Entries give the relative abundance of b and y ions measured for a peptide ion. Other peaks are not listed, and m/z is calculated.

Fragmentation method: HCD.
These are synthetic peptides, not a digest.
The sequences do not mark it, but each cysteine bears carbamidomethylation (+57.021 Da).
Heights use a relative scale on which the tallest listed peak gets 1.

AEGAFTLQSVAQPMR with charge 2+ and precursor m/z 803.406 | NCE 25
175.119 0.114 = y1
201.087 0.043 = b2
258.108 0.206 = b3
329.146 0.196 = b4
403.212 1.000 = y3
476.214 0.111 = b5
531.271 0.372 = y4
577.262 0.129 = b6
602.308 0.560 = y5
639.337 0.082 = y11++
690.346 0.177 = b7
701.376 0.229 = y6
703.366 0.035 = y13++
788.408 0.635 = y7
818.404 0.126 = b8
905.436 0.033 = b9
916.467 0.850 = y8
1004.505 0.085 = b10
1029.551 0.450 = y9
1075.542 0.136 = b11
1130.599 0.611 = y10
1203.600 0.184 = b12
1277.667 0.384 = y11
1431.694 0.032 = b14

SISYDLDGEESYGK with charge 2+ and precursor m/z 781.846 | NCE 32
147.113 0.063 = y1
201.123 1.000 = b2
204.134 0.287 = y2
288.155 0.352 = b3
367.198 0.279 = y3
385.172 0.009 = y7++
451.219 0.036 = b4
454.230 0.433 = y4
566.246 0.060 = b5
583.272 0.274 = y5
638.272 0.007 = y11++
679.330 0.007 = b6
712.315 0.062 = y6
769.336 0.587 = y7
884.363 0.533 = y8
980.421 0.012 = b9
997.447 0.379 = y9
1112.474 0.523 = y10
1275.538 0.182 = y11
1362.570 0.522 = y12

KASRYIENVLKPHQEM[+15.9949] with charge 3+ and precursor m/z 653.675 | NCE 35
166.053 1.000 = y1
200.139 0.048 = b2
295.096 0.135 = y2
303.672 0.040 = b5++
360.214 0.077 = b6++
393.184 0.031 = y6++
423.154 0.175 = y3
424.735 0.169 = b7++
443.272 0.074 = b4
449.726 0.042 = y7++
481.756 0.640 = b8++
499.260 0.024 = y8++
531.291 0.306 = b9++
556.282 0.050 = y9++
560.213 0.241 = y4
587.833 0.087 = b10++
606.336 0.095 = b5
651.880 0.032 = b11++
657.266 0.837 = y5
700.406 0.034 = b12++
719.420 0.105 = b6
768.936 0.127 = b13++
785.361 0.225 = y6
832.965 0.037 = b14++
848.462 0.241 = b7
880.443 0.091 = y14++
898.445 0.239 = y7
915.962 0.048 = y15++
962.505 0.406 = b8
1061.574 0.130 = b9
1174.658 0.247 = b10
1302.753 0.067 = b11

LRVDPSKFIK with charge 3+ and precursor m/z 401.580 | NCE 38
147.113 0.292 = y1
242.648 0.054 = b4++
260.197 0.141 = y2
270.192 0.213 = b2
360.226 0.036 = y6++
369.261 0.050 = b3
407.265 0.118 = y3
472.272 0.030 = b8++
484.288 1.000 = b4
535.360 0.038 = y4
581.341 0.023 = b5
622.392 0.117 = y5
668.373 0.085 = b6
796.468 0.048 = b7

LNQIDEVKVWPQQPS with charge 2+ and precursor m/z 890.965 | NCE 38
106.050 0.122 = y1
203.103 1.000 = y2
228.134 0.339 = b2
331.161 0.079 = y3
356.193 0.597 = b3
469.277 0.044 = b4
556.273 0.176 = y5
584.304 0.045 = b5
713.346 0.069 = b6
742.352 0.060 = y6
777.402 0.020 = y13++
812.415 0.085 = b7
940.510 0.028 = b8
969.515 0.032 = y8
1039.578 0.152 = b9
1225.658 0.057 = b10

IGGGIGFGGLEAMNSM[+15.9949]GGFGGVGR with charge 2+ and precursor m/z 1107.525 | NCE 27
171.113 0.046 = b2
175.119 0.259 = y1
228.134 0.080 = b3
232.140 0.947 = y2
285.156 1.000 = b4
331.209 0.166 = y3
388.230 0.347 = y4
398.240 0.346 = b5
445.252 0.835 = y5
455.261 0.144 = b6
592.320 0.263 = y6
602.330 0.356 = b7
628.779 0.014 = y13++
649.342 0.262 = y7
659.351 0.158 = b8
706.363 0.740 = y8
716.373 0.196 = b9
778.353 0.017 = y16++
806.864 0.057 = y17++
829.457 0.247 = b10
853.398 0.284 = y9
880.398 0.098 = y18++
908.909 0.436 = y19++
940.431 0.636 = y10
958.499 0.315 = b11
965.451 0.134 = y20++
993.962 0.108 = y21++
1022.472 0.256 = y22++
1029.536 0.233 = b12
1050.983 0.201 = y23++
1054.474 0.875 = y11
1160.577 0.155 = b13
1185.514 0.708 = y12
1256.551 0.830 = y13
1274.620 0.096 = b14
1361.652 0.044 = b15
1385.594 0.688 = y14
1498.678 0.183 = y15
1508.687 0.037 = b16
1555.699 0.300 = y16
1565.709 0.016 = b17
1612.721 0.803 = y17
1622.730 0.022 = b18
1759.789 0.165 = y18
1769.799 0.038 = b19
1816.811 0.423 = y19
1982.910 0.038 = b22

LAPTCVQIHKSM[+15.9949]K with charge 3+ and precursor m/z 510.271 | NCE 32
147.113 0.057 = y1
185.128 0.311 = b2
294.148 0.031 = y2
323.671 0.030 = y5++
380.213 0.009 = y6++
381.180 0.106 = y3
444.242 0.014 = y7++
493.776 0.068 = y8++
509.275 0.106 = y4
573.792 0.404 = y9++
624.315 0.600 = y10++
646.334 0.141 = y5
672.842 1.000 = y11++
708.360 0.110 = y12++
759.418 0.067 = y6
887.477 0.059 = y7
986.545 0.052 = y8
1146.576 0.031 = y9
1247.624 0.010 = y10

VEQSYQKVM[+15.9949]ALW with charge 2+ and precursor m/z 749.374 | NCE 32
205.097 1.000 = y1
229.118 0.831 = b2
318.181 0.401 = y2
357.177 0.393 = b3
389.218 0.031 = y3
432.217 0.059 = b7++
444.209 0.172 = b4
446.241 0.309 = y7++
481.751 0.049 = b8++
536.254 0.041 = y4
555.268 0.180 = b9++
590.787 0.067 = b10++
607.272 0.116 = b5
635.318 0.067 = y10++
635.322 0.067 = y5
735.331 0.162 = b6
763.417 0.145 = y6
863.426 0.109 = b7
891.476 0.098 = y7
962.494 0.182 = b8
1054.539 0.087 = y8
1109.530 0.096 = b9
1141.571 0.097 = y9
1180.567 0.159 = b10
1269.630 0.028 = y10
1293.651 0.034 = b11

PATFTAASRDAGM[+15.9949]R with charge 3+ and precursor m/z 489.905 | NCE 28
169.097 0.284 = b2
175.119 0.030 = y1
270.145 0.107 = b3
417.213 0.024 = b4
440.209 0.026 = y8++
450.213 0.064 = y4
452.238 0.033 = b9++
475.727 0.066 = y9++
509.751 0.028 = b10++
526.251 0.184 = y10++
599.785 0.313 = y11++
650.309 1.000 = y12++
685.828 0.601 = y13++

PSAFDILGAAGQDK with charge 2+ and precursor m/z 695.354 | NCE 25
147.113 0.158 = y1
185.092 0.312 = b2
256.129 0.288 = b3
262.140 0.093 = y2
390.198 0.036 = y3
403.198 0.230 = b4
447.220 0.233 = y4
518.225 0.495 = b5
567.793 0.020 = y11++
589.294 0.166 = y6
631.309 0.281 = b6
646.315 1.000 = y7
646.828 0.030 = y13++
744.393 0.280 = b7
759.400 0.613 = y8
801.414 0.028 = b8
872.484 0.376 = y9
943.488 0.089 = b10
987.511 0.362 = y10
1000.510 0.052 = b11
1128.568 0.060 = b12
1134.579 0.220 = y11
1205.616 0.247 = y12
1243.595 0.039 = b13
1292.648 0.212 = y13